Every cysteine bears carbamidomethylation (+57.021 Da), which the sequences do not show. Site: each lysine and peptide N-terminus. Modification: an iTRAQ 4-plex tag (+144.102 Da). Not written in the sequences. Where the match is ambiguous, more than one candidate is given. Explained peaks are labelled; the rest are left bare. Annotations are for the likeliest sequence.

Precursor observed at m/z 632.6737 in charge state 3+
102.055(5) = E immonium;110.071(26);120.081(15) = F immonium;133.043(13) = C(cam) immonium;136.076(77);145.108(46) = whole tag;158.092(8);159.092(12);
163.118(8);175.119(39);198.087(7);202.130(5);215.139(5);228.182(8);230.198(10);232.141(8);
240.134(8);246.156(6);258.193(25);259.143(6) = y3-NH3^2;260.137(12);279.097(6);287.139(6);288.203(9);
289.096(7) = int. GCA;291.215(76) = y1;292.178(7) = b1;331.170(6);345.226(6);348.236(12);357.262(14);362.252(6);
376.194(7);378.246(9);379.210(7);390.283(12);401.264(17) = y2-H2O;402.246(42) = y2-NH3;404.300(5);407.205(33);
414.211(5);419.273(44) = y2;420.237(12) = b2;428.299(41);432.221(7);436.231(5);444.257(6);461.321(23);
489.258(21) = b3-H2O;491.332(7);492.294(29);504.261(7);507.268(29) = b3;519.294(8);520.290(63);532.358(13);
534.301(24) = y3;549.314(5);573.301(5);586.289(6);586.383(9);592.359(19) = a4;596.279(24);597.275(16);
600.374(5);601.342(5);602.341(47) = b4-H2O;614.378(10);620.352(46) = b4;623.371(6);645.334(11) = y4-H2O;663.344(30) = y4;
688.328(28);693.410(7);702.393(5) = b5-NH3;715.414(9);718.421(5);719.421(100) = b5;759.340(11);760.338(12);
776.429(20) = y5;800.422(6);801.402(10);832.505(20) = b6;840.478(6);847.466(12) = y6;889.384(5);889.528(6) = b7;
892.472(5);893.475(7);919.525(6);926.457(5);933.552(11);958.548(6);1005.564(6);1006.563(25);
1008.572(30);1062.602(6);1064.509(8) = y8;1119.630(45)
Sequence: FQSIVIGCALEDQK (prob. 99%)
Mods: only the fixed ones
Elemental formula: C78[13C]6H138N20[15N]2O25S
Precursor error: -3.9 ppm
Bonds covered: 13 of 13
Protein match: BAG family molecular chaperone regulator 2 (Bag2, Q91YN9)
Protein positions: 155-168

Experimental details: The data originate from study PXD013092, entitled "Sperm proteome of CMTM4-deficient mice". Sample source (organism): Mus musculus. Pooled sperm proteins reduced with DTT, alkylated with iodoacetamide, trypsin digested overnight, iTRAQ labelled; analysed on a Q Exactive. Experimental condition: material: sperm; itraq mix: Cmtm4 knockout and wild type. The protease here was trypsin. The data come from Q Exactive.